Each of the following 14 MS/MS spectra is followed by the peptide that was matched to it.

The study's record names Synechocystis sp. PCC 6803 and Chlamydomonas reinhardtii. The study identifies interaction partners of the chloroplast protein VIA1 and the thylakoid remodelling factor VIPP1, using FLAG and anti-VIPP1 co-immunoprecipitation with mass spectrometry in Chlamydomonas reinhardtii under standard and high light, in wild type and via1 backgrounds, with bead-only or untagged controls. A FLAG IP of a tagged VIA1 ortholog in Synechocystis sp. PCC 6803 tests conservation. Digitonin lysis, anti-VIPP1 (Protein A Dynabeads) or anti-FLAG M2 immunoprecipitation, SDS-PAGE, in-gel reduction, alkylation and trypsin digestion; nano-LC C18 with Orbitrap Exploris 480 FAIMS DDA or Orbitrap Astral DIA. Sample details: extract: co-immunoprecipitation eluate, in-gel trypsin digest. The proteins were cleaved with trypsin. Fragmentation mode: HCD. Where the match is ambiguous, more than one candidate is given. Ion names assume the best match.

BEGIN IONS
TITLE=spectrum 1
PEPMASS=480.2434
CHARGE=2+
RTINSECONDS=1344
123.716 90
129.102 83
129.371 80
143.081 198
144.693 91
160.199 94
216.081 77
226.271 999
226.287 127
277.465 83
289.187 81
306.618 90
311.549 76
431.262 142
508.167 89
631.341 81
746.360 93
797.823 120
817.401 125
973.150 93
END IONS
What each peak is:
ion	m/z
y3	289.187
y5	431.262
y7	631.341
y8	746.360
y9	817.401
b2	143.081
y1-18	129.102
Suggested sequence: AAADAEAAAAK
Estimated probability: 0.99
Mods: none | Theoretical neutral mass: 958.4720 Da | Matched intensity: 28% | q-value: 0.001 | Protein's organism: Chlamydomonas reinhardtii

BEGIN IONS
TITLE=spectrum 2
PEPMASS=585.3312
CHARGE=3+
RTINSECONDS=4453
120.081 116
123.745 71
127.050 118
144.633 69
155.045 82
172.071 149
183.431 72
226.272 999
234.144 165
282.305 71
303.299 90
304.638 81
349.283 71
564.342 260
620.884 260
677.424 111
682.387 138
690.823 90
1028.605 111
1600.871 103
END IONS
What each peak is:
ion	m/z
y2	234.144
y9	1028.605
y10^2+	564.342
y11^2+	620.884
y12^2+	677.424
b2	172.071
b2-17	155.045
Suggested sequence: GNNDLLVITRPDVISK
Estimated probability: 0.90
Mods: none | Theoretical neutral mass: 1752.9734 Da | Matched intensity: 35% | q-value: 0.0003 | Protein's organism: Chlamydomonas reinhardtii

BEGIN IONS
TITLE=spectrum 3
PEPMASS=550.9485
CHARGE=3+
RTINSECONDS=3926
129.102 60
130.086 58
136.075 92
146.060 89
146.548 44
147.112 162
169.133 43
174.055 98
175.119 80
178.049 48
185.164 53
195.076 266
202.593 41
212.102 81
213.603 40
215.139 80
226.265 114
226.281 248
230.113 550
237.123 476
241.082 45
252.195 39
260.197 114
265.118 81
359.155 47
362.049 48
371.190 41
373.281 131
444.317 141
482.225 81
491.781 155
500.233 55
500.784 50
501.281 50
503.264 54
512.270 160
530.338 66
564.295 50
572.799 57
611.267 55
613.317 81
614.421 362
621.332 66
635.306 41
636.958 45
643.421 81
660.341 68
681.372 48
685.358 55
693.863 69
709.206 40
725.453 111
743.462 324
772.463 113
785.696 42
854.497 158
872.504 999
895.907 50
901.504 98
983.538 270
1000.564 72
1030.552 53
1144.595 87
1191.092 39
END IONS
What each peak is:
ion	m/z
y1	175.119
y4	530.338
y5	643.421
y6	772.463
y7	901.504
y8	1030.552
y9	1144.595
y9^2+	572.799
y11^2+	693.863
b2	265.118
y11-17^2+	685.358
a2	237.123
immonium Y	136.075
Suggested sequence: TYELNEEEINKLR
Estimated probability: 0.99
Mods: none | Theoretical neutral mass: 1649.8261 Da | Matched intensity: 18% | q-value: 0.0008 | Protein's organism: Chlamydomonas reinhardtii

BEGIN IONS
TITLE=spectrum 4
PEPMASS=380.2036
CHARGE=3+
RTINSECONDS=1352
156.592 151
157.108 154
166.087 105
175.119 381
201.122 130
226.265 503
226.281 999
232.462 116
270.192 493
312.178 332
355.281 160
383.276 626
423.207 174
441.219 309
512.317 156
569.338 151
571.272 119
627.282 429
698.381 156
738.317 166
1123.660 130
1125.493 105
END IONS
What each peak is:
ion	m/z
y1	175.119
y2	312.178
y2^2+	156.592
y3	441.219
y5	627.282
b2	270.192
b3	383.276
b4	512.317
b5	569.338
b6	698.381
y1-18	157.108
y3-18	423.207
y6-18	738.317
a3	355.281
Suggested sequence: RLLEGEEHR
Estimated probability: 0.99
Mods: none | Theoretical neutral mass: 1137.5891 Da | Matched intensity: 63% | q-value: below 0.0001

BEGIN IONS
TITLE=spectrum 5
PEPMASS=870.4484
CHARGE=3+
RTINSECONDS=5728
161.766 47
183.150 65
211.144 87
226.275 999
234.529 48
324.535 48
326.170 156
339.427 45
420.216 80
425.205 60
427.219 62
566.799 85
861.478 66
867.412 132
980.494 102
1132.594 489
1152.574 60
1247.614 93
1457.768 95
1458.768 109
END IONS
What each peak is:
ion	m/z
y4	420.216
y8	861.478
y11	1132.594
y11^2+	566.799
y12	1247.614
y14	1457.768
b8	867.412
b9	980.494
b11	1152.574
b8-18^2+	425.205
internal PL-28	183.150
internal PL	211.144
internal PLD	326.170
internal TPLD	427.219
y14 iso1	1458.768
Suggested sequence: GHTNWVTAIATPLDPSSNTLLSASR
Estimated probability: 0.90
Mods: none | Theoretical neutral mass: 2608.3245 Da | Matched intensity: 59% | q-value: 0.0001 | Protein's organism: Chlamydomonas reinhardtii

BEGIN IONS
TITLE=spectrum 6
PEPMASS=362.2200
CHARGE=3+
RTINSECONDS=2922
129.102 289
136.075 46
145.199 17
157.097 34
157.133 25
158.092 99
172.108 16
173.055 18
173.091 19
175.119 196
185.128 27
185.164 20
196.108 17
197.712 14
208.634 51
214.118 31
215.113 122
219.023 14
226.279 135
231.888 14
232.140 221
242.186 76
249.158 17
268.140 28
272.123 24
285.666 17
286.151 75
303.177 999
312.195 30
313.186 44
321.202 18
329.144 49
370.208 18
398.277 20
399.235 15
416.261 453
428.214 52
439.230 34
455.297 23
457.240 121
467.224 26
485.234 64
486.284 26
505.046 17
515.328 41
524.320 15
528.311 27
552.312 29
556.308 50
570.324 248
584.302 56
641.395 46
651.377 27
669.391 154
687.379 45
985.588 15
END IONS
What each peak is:
ion	m/z
y1	175.119
y2	232.140
y3	303.177
y4	416.261
y4^2+	208.634
y5	515.328
y7	687.379
y10^2+	486.284
b2	242.186
b4	398.277
b5	455.297
b6	570.324
b6^2+	285.666
b7	669.391
y1-17	158.092
y2-17	215.113
y3-17	286.151
y4-17	399.235
b6-18	552.312
b7-18	651.377
a7	641.395
internal GV-28	129.102
internal GV	157.097
internal LA-28	157.133
internal GD	173.055
internal LA	185.128
internal GVG	214.118
internal VGD	272.123
internal GVGD	329.144
Suggested sequence: IKGVGDVLAGR
Estimated probability: 0.99
Mods: none | Theoretical neutral mass: 1083.6400 Da | Matched intensity: 79% | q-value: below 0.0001

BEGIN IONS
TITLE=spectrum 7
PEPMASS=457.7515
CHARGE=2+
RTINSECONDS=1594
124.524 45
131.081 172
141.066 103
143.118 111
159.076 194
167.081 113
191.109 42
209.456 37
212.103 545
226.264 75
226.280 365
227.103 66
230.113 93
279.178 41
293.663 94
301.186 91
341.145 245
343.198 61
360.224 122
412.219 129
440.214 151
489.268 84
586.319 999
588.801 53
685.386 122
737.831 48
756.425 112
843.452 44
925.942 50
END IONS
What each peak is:
ion	m/z
y3	360.224
y4	489.268
y5	586.319
y5^2+	293.663
y6	685.386
y6^2+	343.198
y7	756.425
y8	843.452
b2	159.076
b3	230.113
b2-18	141.066
b3-18	212.103
a2	131.081
internal PE	227.103
internal PEN	341.145
internal VPEN	440.214
Suggested sequence: ASAVPENVK
Estimated probability: 0.99
Mods: none | Theoretical neutral mass: 913.4869 Da | Matched intensity: 73% | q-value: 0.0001

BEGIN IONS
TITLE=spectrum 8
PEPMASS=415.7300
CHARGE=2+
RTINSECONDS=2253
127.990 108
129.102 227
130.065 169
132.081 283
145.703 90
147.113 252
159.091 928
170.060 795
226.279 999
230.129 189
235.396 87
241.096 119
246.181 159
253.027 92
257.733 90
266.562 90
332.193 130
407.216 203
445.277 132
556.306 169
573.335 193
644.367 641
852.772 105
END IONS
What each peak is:
ion	m/z
y1	147.113
y3	332.193
y4	445.277
y5	573.335
y6	644.367
y1-18	129.102
y5-17	556.306
a2	230.129
precursor-17^2+	407.216
immonium W	159.091
Suggested sequence: WAQLNAK
Estimated probability: 0.99
Mods: none | Theoretical neutral mass: 829.4446 Da | Matched intensity: 49% | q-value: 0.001 | Protein's organism: Chlamydomonas reinhardtii

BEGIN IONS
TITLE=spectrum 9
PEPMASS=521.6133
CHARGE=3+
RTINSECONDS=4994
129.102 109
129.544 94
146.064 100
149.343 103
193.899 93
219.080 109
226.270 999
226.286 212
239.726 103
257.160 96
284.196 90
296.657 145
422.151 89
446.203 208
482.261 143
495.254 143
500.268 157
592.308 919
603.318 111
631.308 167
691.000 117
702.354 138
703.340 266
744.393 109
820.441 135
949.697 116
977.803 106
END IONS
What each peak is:
ion	m/z
y4	495.254
y5	592.308
y5^2+	296.657
b2	219.080
b6	631.308
b7	744.393
y1-18	129.102
y2-18	257.160
y6-17	703.340
a6	603.318
internal LGL	284.196
internal QPGY	446.203
Suggested sequence: MSELGLLVQPGYQK
Estimated probability: 0.90
Mods: none | Theoretical neutral mass: 1561.8174 Da | Matched intensity: 48% | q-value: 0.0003 | Protein's organism: Chlamydomonas reinhardtii

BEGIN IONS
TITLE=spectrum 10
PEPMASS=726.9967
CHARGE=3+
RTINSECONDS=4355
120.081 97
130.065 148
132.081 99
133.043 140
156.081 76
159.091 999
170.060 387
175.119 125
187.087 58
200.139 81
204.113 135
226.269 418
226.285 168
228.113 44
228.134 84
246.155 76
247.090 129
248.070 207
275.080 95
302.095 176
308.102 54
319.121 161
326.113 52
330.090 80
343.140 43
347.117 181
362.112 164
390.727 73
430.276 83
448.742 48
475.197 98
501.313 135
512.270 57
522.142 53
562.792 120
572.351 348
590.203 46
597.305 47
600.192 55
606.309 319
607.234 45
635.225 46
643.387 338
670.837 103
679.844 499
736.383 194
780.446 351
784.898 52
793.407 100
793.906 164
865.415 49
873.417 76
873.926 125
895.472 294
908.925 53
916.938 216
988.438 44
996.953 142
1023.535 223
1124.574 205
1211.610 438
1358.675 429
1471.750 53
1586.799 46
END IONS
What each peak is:
ion	m/z
y1	175.119
y2	246.155
y4	430.276
y5	501.313
y6	572.351
y7	643.387
y8	780.446
y8^2+	390.727
y9	895.472
y10	1023.535
y10^2+	512.270
y11	1124.574
y11^2+	562.792
y12	1211.610
y12^2+	606.309
y13	1358.675
y13^2+	679.844
y14	1471.750
y14^2+	736.383
y15^2+	793.407
y16^2+	873.417
y17^2+	916.938
y18^2+	996.953
b2	347.117
y12-18^2+	597.305
y13-18^2+	670.837
y15-17^2+	784.898
y18-17^2+	988.438
a2	319.121
internal NI-28	200.139
internal NI	228.134
internal C[Carbamidomethyl]S	248.070
internal C[Carbamidomethyl]N	275.080
internal SC[Carbamidomethyl]N	362.112
internal SC[Carbamidomethyl]NI	475.197
internal C[Carbamidomethyl]SC[Carbamidomethyl]N	522.142
immonium F	120.081
immonium C(cam)	133.043
immonium W	159.091
y15^2+ iso1	793.906
y16^2+ iso1	873.926
Suggested sequence: WC[Carbamidomethyl]SC[Carbamidomethyl]NIFSTQDHAAAAIAR
Estimated probability: 0.99
Mods: carbamidomethylation on C2 and carbamidomethylation on C4 | Theoretical neutral mass: 2177.9735 Da | Matched intensity: 76% | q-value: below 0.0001 | Protein's organism: Chlamydomonas reinhardtii

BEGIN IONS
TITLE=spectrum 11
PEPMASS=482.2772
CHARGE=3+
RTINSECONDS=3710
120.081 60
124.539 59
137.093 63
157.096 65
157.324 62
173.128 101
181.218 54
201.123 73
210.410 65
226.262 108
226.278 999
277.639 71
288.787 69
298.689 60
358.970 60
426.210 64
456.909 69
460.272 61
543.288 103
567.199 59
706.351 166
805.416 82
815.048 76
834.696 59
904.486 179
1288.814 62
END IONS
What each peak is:
ion	m/z
y5	543.288
y6	706.351
y7	805.416
y8	904.486
b2	157.096
Suggested sequence: VGASLIVVYTHTGK
Estimated probability: 0.90
Mods: none | Theoretical neutral mass: 1443.8086 Da | Matched intensity: 20% | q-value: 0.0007 | Protein's organism: Chlamydomonas reinhardtii

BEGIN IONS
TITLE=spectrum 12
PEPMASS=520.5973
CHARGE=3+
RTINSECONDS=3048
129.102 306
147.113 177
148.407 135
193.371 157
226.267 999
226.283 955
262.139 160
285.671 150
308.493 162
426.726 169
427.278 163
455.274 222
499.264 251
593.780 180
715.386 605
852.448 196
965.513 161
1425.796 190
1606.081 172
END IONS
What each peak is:
ion	m/z
y1	147.113
y2	262.139
b4	455.274
b6	715.386
b7	852.448
b7^2+	426.726
y1-18	129.102
a4	427.278
precursor-64^3+	499.264
Suggested sequence: RLNAPYHWM[Oxidation]LDK
Estimated probability: 0.90
Mods: oxidation on M9 | Theoretical neutral mass: 1558.7715 Da | Matched intensity: 41% | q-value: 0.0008 | Protein's organism: Chlamydomonas reinhardtii

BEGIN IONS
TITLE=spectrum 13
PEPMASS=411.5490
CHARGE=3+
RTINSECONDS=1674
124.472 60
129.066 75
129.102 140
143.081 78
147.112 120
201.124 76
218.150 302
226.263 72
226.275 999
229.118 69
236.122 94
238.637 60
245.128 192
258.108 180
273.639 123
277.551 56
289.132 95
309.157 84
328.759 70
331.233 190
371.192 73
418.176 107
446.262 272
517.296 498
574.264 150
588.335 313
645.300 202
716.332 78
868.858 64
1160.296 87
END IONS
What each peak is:
ion	m/z
y1	147.112
y2	218.150
y3	331.233
y4	446.262
y5	517.296
y6	588.335
b2	289.132
b3	418.176
b5	574.264
b6	645.300
b7	716.332
y1-18	129.102
y2-17	201.124
internal GA	129.066
internal AA	143.081
internal EV	229.118
internal AAD	258.108
internal AADI	371.192
Suggested sequence: C[Carbamidomethyl]KEVGAAADIAK
Estimated probability: 0.99
Mods: carbamidomethylation on C1 | Theoretical neutral mass: 1231.6231 Da | Matched intensity: 61% | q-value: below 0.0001 | Protein's organism: Chlamydomonas reinhardtii

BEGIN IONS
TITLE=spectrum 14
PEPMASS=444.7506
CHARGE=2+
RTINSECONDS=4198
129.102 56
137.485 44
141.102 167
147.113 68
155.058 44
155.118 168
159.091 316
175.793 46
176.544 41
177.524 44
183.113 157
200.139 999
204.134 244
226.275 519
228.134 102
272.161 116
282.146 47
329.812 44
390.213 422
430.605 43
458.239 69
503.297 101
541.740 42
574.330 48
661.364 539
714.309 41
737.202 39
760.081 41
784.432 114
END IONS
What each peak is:
ion	m/z
y1	147.113
y2	204.134
y3	390.213
y4	503.297
y5	574.330
y6	661.364
b2	228.134
y1-18	129.102
a2	200.139
internal ISA	272.161
internal SALW	458.239
immonium W	159.091
Suggested sequence: NISALWGK
Estimated probability: 0.99
Mods: none | Theoretical neutral mass: 887.4865 Da | Matched intensity: 65% | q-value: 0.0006 | Protein's organism: Chlamydomonas reinhardtii